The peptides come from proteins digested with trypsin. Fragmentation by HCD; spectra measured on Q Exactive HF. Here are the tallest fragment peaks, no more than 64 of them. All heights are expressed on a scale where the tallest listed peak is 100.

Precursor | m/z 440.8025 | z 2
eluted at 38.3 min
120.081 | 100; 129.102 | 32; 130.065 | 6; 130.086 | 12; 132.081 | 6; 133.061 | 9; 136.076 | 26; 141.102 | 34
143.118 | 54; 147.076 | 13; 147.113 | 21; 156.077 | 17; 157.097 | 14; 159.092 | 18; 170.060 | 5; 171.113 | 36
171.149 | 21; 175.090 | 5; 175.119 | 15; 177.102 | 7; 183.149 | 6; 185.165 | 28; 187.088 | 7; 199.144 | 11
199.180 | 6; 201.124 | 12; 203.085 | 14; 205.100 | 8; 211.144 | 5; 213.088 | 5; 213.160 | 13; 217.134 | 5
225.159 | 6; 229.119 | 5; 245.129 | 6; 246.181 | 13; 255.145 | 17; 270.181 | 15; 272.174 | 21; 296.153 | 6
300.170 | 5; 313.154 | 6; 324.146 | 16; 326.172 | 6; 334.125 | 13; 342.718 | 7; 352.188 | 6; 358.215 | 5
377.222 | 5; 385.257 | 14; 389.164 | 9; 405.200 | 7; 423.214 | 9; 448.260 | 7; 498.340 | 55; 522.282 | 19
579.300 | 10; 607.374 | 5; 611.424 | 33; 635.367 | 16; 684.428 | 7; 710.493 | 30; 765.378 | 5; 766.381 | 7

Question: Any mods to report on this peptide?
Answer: The answer is no.

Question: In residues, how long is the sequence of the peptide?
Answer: 8 amino acid residues.

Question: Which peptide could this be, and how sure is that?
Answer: AVVIILPR
Estimated probability: 0.99

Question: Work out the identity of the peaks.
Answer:
| m/z | ion |
|---|---|
| 143.118 | a2 |
| 171.113 | b2 |
| 175.119 | y1 |
| 255.145 | y2-NH3 |
| 270.181 | b3 |
| 272.174 | y2 |
| 385.257 | y3 |
| 498.340 | y4 |
| 611.424 | y5 |
| 710.493 | y6 |

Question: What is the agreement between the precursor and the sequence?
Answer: The theoretical m/z is 440.8026, which gives an error of -0.1 ppm.

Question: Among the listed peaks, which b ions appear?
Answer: b2 and b3.

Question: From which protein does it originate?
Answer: BOS complex subunit NCLN (Ncln, Q8VCM8), residues 107 to 114.